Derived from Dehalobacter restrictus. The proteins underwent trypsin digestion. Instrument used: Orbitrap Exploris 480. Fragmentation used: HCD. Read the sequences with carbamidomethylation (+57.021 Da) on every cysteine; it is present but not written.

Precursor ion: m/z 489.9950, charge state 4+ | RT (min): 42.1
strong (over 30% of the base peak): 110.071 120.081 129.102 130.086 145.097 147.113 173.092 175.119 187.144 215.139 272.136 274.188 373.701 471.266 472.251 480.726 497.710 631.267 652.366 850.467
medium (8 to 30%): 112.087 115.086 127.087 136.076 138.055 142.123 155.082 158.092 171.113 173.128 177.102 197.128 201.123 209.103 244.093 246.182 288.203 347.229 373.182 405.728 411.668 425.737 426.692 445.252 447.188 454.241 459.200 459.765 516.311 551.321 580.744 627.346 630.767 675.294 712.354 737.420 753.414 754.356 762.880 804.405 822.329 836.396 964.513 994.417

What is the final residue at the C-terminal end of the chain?
K, lysine.

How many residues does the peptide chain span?
Number of residues: 18.

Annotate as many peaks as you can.
110.071 → immonium H
120.081 → immonium F
129.102 → y1-H2O+
130.086 → y1-NH3+
147.113 → y1+
187.144 → a2+
197.128 → b2-H2O+
215.139 → b2+
246.182 → y2+
347.229 → y3+
425.737 → y8++
551.321 → y5+
652.366 → y6+
712.354 → y13++
753.414 → y7+
762.880 → y14++
804.405 → y15-CH4SO++
836.396 → y15++
850.467 → y8+
964.513 → y9+

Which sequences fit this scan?
ITAM[+15.9949]TGHQHNPTTGFTVK - confident, 99%

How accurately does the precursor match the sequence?
Theoretical m/z 489.9954; mass error -0.7 ppm.

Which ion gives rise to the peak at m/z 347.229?
m/z: 347.229 | Ion: y3+ | Description: the last 3 residues (TVK), charge 1+

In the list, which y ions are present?
y1, y2, y3, y5, y6, y7, y8, y9, y13, y14 and y15.

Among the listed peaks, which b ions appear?
b2.